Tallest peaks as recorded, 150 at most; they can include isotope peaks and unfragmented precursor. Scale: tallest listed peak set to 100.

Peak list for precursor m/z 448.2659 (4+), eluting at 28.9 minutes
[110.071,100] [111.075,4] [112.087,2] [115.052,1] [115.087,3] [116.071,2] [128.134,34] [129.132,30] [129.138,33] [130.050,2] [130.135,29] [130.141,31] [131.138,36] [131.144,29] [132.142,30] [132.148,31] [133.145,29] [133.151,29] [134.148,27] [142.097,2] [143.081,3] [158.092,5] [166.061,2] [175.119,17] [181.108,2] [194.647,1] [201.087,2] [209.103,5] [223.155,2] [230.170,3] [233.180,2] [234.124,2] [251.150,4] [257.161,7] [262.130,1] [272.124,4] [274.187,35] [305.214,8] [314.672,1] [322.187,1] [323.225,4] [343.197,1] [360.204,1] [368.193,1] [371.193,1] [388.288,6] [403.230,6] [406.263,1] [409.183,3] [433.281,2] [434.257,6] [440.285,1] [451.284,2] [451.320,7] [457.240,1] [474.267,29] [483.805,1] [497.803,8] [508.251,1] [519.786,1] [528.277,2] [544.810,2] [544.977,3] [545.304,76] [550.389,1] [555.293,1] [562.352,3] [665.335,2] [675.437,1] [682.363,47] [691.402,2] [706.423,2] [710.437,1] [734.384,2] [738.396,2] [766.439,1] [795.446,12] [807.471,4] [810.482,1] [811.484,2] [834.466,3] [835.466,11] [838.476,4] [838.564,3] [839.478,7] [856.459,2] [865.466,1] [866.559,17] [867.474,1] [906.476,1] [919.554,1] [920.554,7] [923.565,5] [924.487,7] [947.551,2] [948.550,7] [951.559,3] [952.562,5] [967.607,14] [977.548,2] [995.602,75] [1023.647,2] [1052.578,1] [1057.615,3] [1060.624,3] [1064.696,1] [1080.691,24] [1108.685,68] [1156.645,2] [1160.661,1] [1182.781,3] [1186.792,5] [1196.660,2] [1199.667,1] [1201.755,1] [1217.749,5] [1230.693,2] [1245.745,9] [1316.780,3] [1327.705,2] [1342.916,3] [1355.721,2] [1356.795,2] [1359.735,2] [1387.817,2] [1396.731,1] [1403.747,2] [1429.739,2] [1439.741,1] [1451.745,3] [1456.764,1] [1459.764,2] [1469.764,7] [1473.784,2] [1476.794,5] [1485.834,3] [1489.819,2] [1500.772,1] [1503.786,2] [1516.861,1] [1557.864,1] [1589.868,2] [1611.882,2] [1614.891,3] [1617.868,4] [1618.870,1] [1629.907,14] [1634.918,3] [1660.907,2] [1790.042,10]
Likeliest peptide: [TMTpro]-EK[TMTpro]ELHAAEVR
ID confidence: 0.99
Other contenders: none found
Mods: a TMTpro tag on the N-terminus and a TMTpro tag on K2
Precursor error: +0.1 ppm
Backbone bonds with an ion: 9 of 9
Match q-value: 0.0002
Protein match: Stathmin-3 (Stmn3, Q9JHU6)
Location: 160-169
Precursor neutral mass: 1789.034 Da
Labelled peaks:
immonium H 110.07
immonium H 13C 111.08
immonium R-NH3 112.09
AA-CO internal 115.09
reporter ion 128.13
reporter ion 129.13
reporter ion 129.14
reporter ion 130.14
reporter ion 130.14
reporter ion 131.14
reporter ion 131.14
reporter ion 132.14
reporter ion 132.15
reporter ion 133.15
reporter ion 133.15
reporter ion 134.15
AA internal 143.08
y1-NH3+ 158.09
y1+ 175.12
HA-CO internal 181.11
AE internal 201.09
HA internal 209.10
LH-CO internal 223.16
LH internal 251.15
y2-NH3+ 257.16
AAE internal 272.12
y2+ 274.19
whole tag 305.21
LHA internal 322.19
AAEV internal 371.19
y3+ 403.23
a1+ 406.26
HAAE internal 409.18
b1+ 434.26
y4-NH3+ 457.24
y4+ 474.27
y5-NH3+ 528.28
y5+ 545.30
K[TMTpro]E internal 562.35
y6-NH3+ 665.34
K[TMTpro]EL internal 675.44
y6+ 682.36
y7+ 795.45
a2+ 838.56
b2+ 866.56
y8-H2O+ 906.48
y8+ 924.49
a3+ 967.61
b3+ 995.60
a4+ 1080.69
b4+ 1108.69
a5+ 1217.75
b5+ 1245.75
b6+ 1316.78
y9+ 1356.80
b7+ 1387.82
b8+ 1516.86
precursor+ 1790.04

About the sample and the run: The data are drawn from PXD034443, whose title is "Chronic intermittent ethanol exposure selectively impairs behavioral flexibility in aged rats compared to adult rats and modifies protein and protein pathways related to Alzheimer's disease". In terms of species, the sample is from Rattus norvegicus. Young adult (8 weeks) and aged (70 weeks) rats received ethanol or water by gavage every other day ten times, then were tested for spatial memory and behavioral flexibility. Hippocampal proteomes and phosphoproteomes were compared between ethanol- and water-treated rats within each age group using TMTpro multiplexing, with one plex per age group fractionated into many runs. The sample: material: hippocampus; time: aged (70 weeks old at start); tmt mix: ethanol gavage and water gavage rats; fraction: 21. Proteolytic enzyme: trypsin. The mass spectrometer was Q Exactive HF.